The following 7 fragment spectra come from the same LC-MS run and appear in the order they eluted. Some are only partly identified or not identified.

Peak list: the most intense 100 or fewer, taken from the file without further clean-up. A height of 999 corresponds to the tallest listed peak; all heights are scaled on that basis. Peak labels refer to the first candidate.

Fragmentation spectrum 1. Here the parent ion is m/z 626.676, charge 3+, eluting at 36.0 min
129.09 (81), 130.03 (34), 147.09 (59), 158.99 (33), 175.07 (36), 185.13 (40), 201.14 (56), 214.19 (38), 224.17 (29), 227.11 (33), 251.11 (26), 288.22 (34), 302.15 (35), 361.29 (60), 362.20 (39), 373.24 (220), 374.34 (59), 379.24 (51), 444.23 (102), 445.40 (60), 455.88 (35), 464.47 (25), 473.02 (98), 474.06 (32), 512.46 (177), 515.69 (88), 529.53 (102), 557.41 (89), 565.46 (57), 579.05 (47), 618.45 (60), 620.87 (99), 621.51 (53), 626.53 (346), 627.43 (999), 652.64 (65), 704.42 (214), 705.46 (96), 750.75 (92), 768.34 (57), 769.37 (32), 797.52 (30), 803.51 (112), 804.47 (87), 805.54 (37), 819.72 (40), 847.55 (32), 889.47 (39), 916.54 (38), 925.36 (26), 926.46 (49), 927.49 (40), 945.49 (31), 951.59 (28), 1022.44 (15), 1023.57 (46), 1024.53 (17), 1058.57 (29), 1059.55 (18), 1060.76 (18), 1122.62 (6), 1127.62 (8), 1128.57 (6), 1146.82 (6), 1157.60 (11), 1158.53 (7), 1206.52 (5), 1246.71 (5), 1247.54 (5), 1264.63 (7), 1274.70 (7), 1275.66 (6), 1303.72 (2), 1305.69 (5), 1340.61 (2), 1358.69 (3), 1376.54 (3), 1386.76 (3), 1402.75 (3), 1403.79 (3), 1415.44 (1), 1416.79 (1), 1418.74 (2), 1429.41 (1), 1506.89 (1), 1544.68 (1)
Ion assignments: none made
Top candidate: none found

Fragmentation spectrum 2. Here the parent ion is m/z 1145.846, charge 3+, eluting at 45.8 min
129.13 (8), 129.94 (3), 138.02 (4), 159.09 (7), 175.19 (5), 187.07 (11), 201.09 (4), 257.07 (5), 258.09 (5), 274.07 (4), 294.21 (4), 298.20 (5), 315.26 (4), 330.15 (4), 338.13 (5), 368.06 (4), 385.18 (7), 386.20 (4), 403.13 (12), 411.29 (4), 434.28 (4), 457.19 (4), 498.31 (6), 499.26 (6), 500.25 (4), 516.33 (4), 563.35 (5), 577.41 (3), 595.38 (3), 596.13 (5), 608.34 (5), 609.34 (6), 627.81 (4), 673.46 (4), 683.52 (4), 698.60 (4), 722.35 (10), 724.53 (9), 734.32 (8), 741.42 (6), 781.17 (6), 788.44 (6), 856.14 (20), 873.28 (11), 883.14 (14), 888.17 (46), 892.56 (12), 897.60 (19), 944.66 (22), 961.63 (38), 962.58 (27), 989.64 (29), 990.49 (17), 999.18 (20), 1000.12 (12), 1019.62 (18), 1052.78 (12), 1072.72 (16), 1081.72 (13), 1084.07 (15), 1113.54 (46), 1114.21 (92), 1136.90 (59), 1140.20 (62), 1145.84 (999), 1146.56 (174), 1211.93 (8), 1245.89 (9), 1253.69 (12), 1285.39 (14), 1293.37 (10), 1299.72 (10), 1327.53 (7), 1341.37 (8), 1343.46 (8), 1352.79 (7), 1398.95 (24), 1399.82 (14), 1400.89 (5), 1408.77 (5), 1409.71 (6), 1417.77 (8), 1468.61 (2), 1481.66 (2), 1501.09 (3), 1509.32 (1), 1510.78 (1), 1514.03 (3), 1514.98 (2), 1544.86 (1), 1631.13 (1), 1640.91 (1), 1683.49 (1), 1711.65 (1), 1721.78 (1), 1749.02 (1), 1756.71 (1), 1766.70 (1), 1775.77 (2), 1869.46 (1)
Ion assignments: none made
Top candidate: unidentified

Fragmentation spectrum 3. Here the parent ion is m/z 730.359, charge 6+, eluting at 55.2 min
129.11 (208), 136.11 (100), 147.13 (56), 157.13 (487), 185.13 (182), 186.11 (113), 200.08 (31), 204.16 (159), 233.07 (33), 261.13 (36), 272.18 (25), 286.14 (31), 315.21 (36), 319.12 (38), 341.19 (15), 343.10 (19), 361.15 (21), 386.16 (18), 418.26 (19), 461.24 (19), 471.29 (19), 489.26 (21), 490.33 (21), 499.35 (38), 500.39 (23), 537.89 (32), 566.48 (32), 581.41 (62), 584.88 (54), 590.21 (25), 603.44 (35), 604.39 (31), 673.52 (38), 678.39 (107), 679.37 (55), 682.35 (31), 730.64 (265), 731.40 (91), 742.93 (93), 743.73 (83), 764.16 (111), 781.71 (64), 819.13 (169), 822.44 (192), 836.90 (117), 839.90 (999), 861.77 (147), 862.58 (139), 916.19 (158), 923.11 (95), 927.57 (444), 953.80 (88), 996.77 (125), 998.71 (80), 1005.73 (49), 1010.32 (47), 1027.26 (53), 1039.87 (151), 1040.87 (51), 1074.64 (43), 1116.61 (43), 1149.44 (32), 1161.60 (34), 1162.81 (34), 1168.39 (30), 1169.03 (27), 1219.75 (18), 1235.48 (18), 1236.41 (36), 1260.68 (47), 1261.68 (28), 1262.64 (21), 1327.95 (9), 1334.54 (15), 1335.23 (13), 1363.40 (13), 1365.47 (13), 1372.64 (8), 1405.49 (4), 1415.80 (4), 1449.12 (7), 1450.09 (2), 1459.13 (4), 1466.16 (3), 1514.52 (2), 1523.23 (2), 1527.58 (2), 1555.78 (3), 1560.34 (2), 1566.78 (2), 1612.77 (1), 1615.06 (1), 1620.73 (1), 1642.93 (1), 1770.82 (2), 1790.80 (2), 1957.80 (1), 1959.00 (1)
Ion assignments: 147.13 y1 +K, 204.16 y2 +G, 319.12 y3 +D, 678.39 y6 +PYV, 1074.64 y9 +HMK, 537.89 y9²⁺, 1161.60 y10 +S, 1260.68 y11 +V, 682.35 y12²⁺ +C, 764.16 y13²⁺ +Y, 819.13 y21³⁺, 861.77 y22³⁺ +Q, 916.19 y23³⁺ +Y, 996.77 y25³⁺ +EL, 185.13 b2 +AL, 272.18 b3 +S, 673.52 b7, 1005.73 b26³⁺, 129.11 y1-H2O, 1116.61 b11-NH3, 157.13 a2, 953.80 y24³⁺ or b17-H2O²⁺, 1039.87 y26³⁺ or b27³⁺, 136.11 imm(Y), 679.37 y6 13C
Top candidate: ALSSEGKPYVTKEELYQNLTREQADYCVSHMKPYVDGK - very strong, 99%

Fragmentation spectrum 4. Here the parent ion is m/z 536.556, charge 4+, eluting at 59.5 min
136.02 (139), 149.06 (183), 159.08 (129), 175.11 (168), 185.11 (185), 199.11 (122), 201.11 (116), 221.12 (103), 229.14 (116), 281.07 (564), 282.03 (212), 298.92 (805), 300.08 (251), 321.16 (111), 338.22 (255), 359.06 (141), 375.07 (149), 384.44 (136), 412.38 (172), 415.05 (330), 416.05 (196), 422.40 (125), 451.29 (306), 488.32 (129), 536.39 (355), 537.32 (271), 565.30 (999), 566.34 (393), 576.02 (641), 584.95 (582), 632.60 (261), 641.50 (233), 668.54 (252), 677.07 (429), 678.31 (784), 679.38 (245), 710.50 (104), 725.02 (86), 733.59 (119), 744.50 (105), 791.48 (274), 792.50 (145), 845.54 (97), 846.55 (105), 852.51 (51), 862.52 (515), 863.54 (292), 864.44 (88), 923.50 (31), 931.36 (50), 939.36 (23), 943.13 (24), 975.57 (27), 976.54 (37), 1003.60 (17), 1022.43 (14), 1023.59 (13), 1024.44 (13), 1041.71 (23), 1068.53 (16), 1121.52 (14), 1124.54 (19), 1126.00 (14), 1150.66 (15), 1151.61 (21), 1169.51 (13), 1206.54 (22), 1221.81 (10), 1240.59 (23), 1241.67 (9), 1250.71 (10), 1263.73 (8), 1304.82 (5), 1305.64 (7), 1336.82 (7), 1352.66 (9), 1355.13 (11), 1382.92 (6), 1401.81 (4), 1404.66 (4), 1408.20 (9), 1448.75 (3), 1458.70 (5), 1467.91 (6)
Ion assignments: none made
Top candidate: unassigned

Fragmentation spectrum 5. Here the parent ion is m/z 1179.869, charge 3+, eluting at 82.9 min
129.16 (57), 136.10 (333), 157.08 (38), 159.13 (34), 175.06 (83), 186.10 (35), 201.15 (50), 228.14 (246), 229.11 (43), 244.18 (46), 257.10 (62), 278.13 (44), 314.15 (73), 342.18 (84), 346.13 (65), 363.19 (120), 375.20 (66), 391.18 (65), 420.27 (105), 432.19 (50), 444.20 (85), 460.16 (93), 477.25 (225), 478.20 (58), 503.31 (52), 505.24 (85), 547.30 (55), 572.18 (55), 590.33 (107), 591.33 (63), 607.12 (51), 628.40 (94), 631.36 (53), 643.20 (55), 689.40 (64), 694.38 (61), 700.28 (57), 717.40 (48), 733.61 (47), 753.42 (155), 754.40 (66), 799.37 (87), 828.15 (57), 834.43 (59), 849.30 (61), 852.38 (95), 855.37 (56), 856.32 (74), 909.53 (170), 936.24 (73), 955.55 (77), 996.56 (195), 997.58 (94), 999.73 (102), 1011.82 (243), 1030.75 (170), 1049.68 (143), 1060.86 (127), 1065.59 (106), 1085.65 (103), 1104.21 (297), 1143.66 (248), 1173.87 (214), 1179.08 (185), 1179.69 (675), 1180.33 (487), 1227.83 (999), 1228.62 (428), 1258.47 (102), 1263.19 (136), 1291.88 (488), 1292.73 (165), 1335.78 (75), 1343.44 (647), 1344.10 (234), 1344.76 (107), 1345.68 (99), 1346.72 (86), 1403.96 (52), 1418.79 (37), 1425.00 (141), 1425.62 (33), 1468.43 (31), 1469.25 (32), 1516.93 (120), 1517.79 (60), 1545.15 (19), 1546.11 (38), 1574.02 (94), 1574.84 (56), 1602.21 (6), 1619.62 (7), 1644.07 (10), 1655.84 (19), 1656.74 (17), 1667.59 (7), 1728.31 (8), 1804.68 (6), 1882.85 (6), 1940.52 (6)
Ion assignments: none made
Top candidate: no confident match

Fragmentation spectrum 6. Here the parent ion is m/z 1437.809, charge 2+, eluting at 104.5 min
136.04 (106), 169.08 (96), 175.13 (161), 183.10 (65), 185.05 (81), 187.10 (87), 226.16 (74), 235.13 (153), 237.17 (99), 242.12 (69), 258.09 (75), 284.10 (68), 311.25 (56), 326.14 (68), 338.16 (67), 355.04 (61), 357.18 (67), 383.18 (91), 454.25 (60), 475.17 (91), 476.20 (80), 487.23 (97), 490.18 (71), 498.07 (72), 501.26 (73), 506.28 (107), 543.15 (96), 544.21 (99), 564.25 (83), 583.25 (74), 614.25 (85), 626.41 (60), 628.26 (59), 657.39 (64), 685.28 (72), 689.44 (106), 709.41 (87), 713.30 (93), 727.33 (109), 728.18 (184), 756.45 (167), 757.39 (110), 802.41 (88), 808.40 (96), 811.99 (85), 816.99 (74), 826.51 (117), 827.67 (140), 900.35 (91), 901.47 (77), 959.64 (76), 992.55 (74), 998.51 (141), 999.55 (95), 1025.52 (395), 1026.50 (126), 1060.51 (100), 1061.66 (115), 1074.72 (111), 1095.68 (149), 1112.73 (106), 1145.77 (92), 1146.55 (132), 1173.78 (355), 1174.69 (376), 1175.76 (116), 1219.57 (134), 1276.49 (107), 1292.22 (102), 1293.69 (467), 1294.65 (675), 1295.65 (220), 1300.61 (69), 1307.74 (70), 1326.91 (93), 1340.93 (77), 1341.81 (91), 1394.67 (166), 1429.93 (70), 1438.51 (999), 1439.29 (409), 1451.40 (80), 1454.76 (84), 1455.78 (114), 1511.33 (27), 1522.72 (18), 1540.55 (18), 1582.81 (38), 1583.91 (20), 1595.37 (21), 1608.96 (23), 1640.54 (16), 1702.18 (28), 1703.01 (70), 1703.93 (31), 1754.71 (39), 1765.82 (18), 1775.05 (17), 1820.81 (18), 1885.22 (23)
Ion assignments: 175.13 y1 +R, 901.47 y9, 998.51 y10 +P, 1293.69 y13 +PPT, 1025.52 y20²⁺, 1074.72 y21²⁺ +V, 284.10 b3 +GII, 727.33 b7, 826.51 b8 +V, 1060.51 b10 +PH, 1173.78 b11 +L, 709.41 b7-H2O, 808.40 b8-H2O, 1145.77 a11, 1341.81 a13, 999.55 y10 13C
Top candidate: GIIDLSQVPHLPVLVPPTPGTPATAIDR - strong, 90%

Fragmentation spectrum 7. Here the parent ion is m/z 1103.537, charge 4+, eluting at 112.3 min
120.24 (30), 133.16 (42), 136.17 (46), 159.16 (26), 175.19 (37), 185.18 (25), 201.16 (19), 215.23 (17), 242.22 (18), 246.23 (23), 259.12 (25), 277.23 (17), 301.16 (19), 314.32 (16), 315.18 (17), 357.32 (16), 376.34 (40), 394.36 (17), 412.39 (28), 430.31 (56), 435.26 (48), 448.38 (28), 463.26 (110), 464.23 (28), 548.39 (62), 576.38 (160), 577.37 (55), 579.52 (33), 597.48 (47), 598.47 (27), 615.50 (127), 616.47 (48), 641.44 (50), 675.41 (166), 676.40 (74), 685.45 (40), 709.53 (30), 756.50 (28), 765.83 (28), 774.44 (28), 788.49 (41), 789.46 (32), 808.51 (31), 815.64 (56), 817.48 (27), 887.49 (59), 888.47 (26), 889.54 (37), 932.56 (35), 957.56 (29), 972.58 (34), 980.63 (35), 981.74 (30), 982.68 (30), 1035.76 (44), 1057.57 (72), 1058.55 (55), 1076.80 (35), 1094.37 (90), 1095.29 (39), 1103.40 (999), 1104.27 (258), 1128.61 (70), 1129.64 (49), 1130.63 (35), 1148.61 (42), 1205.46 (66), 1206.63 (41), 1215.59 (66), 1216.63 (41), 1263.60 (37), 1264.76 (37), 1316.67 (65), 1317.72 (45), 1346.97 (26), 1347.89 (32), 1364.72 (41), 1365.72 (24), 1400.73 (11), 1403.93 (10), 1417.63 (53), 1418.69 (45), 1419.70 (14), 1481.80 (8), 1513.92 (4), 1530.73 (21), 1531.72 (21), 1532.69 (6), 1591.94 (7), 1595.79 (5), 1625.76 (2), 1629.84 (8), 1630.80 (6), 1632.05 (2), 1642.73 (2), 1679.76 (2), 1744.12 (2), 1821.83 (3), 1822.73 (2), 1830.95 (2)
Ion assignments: none made
Top candidate: unknown

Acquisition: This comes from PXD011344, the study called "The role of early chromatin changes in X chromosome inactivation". Origin (species): Mus musculus. Experimental condition: strain: TX1072 female embryonic stem cell line or derived clone; material: embryonic stem cell nuclear extract; extract: anti-FLAG immunoprecipitation, on-bead digest. Cleaved with trypsin. Fragmentation was carried out by HCD, with Orbitrap Fusion as the instrument. Low-resolution MS/MS; allow 0.5 m/z on fragment masses.